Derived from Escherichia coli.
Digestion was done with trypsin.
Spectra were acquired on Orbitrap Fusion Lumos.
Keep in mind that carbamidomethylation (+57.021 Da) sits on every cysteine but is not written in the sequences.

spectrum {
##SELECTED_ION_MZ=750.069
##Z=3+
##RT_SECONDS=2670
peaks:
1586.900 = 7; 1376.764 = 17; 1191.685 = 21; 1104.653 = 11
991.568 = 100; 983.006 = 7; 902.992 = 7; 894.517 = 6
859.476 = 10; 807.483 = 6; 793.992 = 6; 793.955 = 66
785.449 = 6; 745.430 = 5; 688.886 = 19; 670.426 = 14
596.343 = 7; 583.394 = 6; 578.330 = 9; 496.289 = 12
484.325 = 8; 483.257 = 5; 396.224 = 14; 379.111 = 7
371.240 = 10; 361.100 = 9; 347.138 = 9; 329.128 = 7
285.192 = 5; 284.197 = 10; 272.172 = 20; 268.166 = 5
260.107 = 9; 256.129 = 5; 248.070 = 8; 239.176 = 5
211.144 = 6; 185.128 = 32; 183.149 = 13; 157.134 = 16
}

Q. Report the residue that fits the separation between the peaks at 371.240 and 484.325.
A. The separation is 113.085, consistent with leucine or isoleucine (L/I) at residue mass 113.084.

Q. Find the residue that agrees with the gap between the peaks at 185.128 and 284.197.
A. The observed gap, 99.069, agrees with the residue mass of valine (V), 99.068.

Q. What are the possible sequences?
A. LAVCSMPIGQSLPSHSVIVPR
Match confidence: 0.99

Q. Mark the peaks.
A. a2 = 157.134 | int. PI-28 = 183.149 | b2 = 185.128 | int. PI = 211.144 | int. CS = 248.070 | int. VC = 260.107 | int. PIG = 268.166 | y2 = 272.172 | b3 = 284.197 | int. VCS-18 = 329.128 | int. VCS = 347.138 | int. CSM-18 = 361.100 | y3 = 371.240 | int. CSM = 379.111 | int. PIGQ = 396.224 | int. PIGQS = 483.257 | y4 = 484.325 | y9^2 = 496.289 | y5 = 583.394 | y11^2 = 596.343 | y6 = 670.426 | y13^2 = 688.886 | y14^2 = 745.430 | y15-17^2 = 785.449 | y15^2 = 793.955 | y7 = 807.483 | y16^2 = 859.476 | y8 = 894.517 | y17^2 = 902.992 | y18^2 = 983.006 | y9 = 991.568 | y10 = 1104.653 | y11 = 1191.685 | y13 = 1376.764 | y15 = 1586.900

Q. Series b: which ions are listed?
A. b2 and b3.

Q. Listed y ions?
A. y2, y3, y4, y5, y6, y7, y8, y9, y10, y11, y13, y14, y15, y16, y17 and y18.

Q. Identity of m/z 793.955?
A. The signal at m/z 793.955 corresponds to y15^2, namely the last 15 residues (PIGQSLPSHSVIVPR), charge 2+.